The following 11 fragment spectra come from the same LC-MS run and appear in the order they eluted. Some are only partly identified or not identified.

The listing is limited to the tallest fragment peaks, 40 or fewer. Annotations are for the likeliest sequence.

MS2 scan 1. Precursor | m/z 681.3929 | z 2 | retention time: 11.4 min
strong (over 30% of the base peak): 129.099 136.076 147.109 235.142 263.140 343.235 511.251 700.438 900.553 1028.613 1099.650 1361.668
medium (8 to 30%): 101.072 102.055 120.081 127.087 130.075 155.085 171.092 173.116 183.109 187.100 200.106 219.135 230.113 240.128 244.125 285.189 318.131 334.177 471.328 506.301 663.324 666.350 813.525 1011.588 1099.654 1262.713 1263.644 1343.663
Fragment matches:
y3+ +PVK 343.235
y4+ +K 471.328
y6+ +TQ 700.438
y7+ +I 813.525
y8+ +S 900.553
y9+ +Q 1028.613
y10+ +A 1099.650
y11+ +Y 1262.713
b2+ +VY 263.140
b3+ +A 334.177
y9-NH3+ 1011.588
y9-NH3++ 506.301
a2+ 235.142
internal TQ 230.113
imm. Q 101.072
imm. Y 136.076
Candidates, best first:
- VYAQSITQKPVK | 0.99
Matched intensity: 57%

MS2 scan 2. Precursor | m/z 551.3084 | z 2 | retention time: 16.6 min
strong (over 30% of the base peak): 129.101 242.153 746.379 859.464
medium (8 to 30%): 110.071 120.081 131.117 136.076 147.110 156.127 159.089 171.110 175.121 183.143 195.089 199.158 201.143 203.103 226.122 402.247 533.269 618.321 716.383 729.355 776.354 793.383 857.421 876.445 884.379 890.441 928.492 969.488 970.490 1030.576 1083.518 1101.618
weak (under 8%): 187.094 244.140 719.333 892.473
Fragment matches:
y1+ +R 175.121
y3+ +IN 402.247
y5+ +TD 618.321
y6+ +Q 746.379
y7+ +I 859.464
b2+ +LQ 242.153
y6-NH3+ 729.355
y8-NH3+ 970.490
Candidates, best first:
- LQIQTDINR at M+1 | 0.99
Matched intensity: 31%

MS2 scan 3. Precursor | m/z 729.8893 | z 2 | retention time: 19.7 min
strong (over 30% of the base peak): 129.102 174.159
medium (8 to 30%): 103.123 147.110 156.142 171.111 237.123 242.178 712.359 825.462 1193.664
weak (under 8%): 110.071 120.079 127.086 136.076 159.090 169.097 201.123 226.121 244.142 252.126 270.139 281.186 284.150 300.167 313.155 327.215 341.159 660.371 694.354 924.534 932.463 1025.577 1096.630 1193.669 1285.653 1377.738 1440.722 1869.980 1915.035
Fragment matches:
y7+ 825.462
y8+ +V 924.534
y9+ +T 1025.577
y10+ +A 1096.630
y11+ +P 1193.664
y6-H2O+ 694.354
a2+ 237.123
imm. H 110.071
imm. Y 136.076
Candidates, best first:
- TYPATVLVVSHDR at M+1 | 0.75

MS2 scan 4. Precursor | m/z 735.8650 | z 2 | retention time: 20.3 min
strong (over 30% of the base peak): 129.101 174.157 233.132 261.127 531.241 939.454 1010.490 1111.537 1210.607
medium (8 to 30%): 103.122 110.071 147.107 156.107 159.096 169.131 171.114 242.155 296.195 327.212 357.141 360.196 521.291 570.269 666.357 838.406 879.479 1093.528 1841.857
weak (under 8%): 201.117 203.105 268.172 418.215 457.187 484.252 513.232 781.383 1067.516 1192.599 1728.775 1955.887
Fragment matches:
y6+ 666.357
y7+ +D 781.383
y8+ +G 838.406
y9+ +T 939.454
y10+ +A 1010.490
y11+ +T 1111.537
y12+ +V 1210.607
b2+ +M[+15.9949]I 261.127
b3+ +V 360.196
y11-H2O+ 1093.528
y12-H2O+ 1192.599
b3-CH4SO+ 296.195
a2+ 233.132
Candidates, best first:
- M[+15.9949]IVTATGDSTFVGR | 0.99
Matched intensity: 47%

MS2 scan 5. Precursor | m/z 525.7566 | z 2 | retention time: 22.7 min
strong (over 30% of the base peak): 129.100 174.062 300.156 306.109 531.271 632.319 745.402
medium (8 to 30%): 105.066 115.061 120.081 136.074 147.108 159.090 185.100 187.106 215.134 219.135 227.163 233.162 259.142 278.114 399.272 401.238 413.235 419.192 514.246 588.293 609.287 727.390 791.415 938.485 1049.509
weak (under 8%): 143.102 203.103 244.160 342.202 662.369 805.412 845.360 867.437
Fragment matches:
y5+ 531.271
y6+ +T 632.319
y7+ +L 745.402
b2+ +SW[+31.9898] 306.109
b3+ +L 419.192
y5-NH3+ 514.246
y7-H2O+ 727.390
a2+ 278.114
imm. W 159.090
Candidates, best first:
- SW[+31.9898]LTPMGAR | 0.35

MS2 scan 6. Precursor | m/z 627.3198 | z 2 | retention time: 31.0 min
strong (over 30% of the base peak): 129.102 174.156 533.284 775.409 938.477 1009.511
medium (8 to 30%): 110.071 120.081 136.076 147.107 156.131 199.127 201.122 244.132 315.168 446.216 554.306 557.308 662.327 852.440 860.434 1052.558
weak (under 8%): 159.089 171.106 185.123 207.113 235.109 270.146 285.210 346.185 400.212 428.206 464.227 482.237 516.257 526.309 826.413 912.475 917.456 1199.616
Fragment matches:
y4+ 533.284
y5+ +E 662.327
y6+ +I 775.409
y7+ +Y 938.477
y8+ +A 1009.511
b3+ +SGV 244.132
b4+ +A 315.168
y4-NH3+ 516.257
imm. F 120.081
imm. Y 136.076
Candidates, best first:
- SGVAYIEPNFR at M+1 | 0.99
Matched intensity: 37%

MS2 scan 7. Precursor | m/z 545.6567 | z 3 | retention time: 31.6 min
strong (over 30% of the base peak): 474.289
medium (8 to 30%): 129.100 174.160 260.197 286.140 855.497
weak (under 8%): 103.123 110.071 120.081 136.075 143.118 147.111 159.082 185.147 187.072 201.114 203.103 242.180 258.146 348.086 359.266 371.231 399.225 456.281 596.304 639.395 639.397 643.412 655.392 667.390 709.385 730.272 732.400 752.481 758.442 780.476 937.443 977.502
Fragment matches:
y1+ +K 147.111
y2+ +I 260.197
y3+ +V 359.266
y6+ +GLN 643.412
y7+ +N[+0.9840] 758.442
y8+ +P 855.497
b6+ 667.390
b7+ +L 780.476
y4-NH3+ 456.281
a6+ 639.395
a7+ 752.481
Candidates, best first:
- RKPDGILPN[+0.9840]GLNVIK | 0.98
Matched intensity: 25%

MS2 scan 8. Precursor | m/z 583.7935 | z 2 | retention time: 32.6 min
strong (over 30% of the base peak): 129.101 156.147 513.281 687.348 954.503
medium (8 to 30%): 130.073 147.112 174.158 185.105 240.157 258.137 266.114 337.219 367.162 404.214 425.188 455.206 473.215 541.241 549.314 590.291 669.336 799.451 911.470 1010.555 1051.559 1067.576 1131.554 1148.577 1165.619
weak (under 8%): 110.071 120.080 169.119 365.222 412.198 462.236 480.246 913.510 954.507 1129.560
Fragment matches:
y1+ +K 147.112
y4+ +GAE 404.214
y5+ +W 590.291
y6+ +P 687.348
y9+ +AT[-18.0106]L 954.503
y10+ +P 1051.559
b4+ 367.162
b5+ +L 480.246
y1-H2O+ 129.101
y6-H2O+ 669.336
b3-H2O+ 266.114
b5-H2O+ 462.236
internal PAT[-18.0106]L 365.222
internal PWGA 412.198
internal PWGAE 541.241
Candidates, best first:
- DPAT[-18.0106]LPWGAEK | 0.60
- D[-18.0106]PATLPWGAEK | 0.15
Too few site-determining ions to place the modification firmly.

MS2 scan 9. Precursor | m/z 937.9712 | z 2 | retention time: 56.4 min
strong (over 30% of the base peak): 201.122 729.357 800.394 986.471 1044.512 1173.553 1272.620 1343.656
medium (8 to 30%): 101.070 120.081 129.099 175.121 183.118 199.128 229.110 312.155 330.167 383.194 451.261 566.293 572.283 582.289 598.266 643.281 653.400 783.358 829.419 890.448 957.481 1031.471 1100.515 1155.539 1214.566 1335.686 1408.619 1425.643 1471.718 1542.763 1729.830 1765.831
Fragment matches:
y1+ +R 175.121
y4+ +YFS 572.283
y7+ +TGV 829.419
y8+ +Q 957.481
y9+ +S 1044.512
y10+ +E 1173.553
y11+ +V 1272.620
y12+ +A 1343.656
y13+ +Q 1471.718
y14+ +A 1542.763
b3+ +ESI 330.167
y10-H2O+ 1155.539
b3-H2O+ 312.155
b4-H2O+ 383.194
b6-H2O+ 582.289
internal SI 201.122
imm. Q 101.070
imm. F 120.081
Candidates, best first:
- ESIAQAVESQTGVYFSR at M+3 | 0.99
Matched intensity: 46%

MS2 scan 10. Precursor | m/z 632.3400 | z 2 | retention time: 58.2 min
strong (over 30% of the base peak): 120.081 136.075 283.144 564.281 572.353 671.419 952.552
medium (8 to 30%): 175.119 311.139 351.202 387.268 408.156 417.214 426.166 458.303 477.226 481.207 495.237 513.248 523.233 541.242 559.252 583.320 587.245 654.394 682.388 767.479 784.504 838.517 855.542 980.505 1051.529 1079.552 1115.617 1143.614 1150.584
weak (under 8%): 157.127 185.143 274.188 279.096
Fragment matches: none
Candidates, best first: no peptide assigned

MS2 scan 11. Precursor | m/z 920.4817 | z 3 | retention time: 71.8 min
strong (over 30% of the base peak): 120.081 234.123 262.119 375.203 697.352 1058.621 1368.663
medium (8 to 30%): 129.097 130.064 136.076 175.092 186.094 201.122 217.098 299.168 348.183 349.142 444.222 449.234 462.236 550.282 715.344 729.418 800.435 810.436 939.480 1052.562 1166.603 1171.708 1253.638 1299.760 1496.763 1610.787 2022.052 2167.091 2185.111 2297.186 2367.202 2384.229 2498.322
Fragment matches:
y4+ 449.234
y5+ +T 550.282
y6+ +F 697.352
y7+ +L 810.436
y8+ +E 939.480
y9+ +I 1052.562
y10+ +N 1166.603
y11+ +S 1253.638
y12+ +N[+0.9840] 1368.663
y13+ +K 1496.763
y18+ 2022.052
y19+ +Y 2185.111
y22+ +LSL 2498.322
b2+ +NF 262.119
b3+ +L 375.203
b4+ +S 462.236
y19-H2O+ 2167.091
y21-H2O+ 2367.202
b4-H2O+ 444.222
a2+ 234.123
internal LS 201.122
imm. F 120.081
imm. Y 136.076
Candidates, best first:
- NFLSLYGQLLNKN[+0.9840]SNIELFTTNSK | 0.98
Matched intensity: 70%

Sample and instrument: Proteins were proteolysed with trypsin.